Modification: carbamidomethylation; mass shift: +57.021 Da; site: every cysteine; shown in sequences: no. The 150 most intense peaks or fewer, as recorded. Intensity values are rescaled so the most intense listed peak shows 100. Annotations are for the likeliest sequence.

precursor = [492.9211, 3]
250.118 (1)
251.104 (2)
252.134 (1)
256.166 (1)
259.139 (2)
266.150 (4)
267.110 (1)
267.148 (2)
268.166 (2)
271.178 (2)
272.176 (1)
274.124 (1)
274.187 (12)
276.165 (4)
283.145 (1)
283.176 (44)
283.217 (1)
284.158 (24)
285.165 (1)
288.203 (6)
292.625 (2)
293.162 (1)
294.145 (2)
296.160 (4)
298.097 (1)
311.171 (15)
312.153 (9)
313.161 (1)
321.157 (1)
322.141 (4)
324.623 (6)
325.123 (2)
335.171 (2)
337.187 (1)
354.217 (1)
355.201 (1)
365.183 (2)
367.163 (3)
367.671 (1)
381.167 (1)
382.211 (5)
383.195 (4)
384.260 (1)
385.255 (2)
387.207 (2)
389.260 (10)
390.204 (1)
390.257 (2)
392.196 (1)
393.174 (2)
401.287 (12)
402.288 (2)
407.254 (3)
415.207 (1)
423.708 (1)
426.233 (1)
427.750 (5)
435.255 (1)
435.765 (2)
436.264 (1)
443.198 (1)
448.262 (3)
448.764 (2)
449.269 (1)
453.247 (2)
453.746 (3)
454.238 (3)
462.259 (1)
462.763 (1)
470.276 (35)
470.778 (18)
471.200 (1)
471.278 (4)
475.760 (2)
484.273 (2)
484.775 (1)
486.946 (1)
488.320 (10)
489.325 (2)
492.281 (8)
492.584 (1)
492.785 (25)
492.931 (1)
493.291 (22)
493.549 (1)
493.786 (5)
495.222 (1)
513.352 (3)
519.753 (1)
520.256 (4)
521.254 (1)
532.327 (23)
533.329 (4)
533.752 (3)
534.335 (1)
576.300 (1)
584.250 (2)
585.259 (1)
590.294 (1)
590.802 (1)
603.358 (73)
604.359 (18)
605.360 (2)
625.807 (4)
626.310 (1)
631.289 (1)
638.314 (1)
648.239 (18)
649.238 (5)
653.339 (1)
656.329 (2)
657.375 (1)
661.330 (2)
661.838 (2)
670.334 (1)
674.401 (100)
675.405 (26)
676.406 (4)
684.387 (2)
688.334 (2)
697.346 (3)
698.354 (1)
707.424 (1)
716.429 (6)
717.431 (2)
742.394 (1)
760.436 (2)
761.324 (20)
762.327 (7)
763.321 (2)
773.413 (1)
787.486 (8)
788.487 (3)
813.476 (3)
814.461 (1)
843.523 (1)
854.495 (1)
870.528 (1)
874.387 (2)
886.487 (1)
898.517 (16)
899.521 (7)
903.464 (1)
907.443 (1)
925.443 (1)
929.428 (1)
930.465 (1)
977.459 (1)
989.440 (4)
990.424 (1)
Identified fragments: 259.139 y2-17; 267.110 b4^2; 276.165 y2; 324.623 b5^2; 325.123 b5^2+i; 381.167 b6^2; 488.320 y4; 489.325 y4+i; 495.222 b8^2; 648.239 b5; 649.238 b5+i; 716.429 y6; 717.431 y6+i; 761.324 b6; 762.327 b6+i; 925.443 b8-64; 989.440 b8
Candidate peptides:
* M[+15.9949]NRDDLLDVLTR - 90%
Formula: C60H105N19O22S
Backbone bonds with an ion: 5 of 11
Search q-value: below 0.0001
Organism: Myxococcus xanthus
Neutral mass: 1475.741 Da

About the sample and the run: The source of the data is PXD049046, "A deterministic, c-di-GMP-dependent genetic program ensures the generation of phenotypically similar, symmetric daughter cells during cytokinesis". The sample derives from Myxococcus xanthus. The digest was prepared with trypsin. The measurements used Orbitrap Exploris 480 as the mass spectrometer and HCD for fragmentation.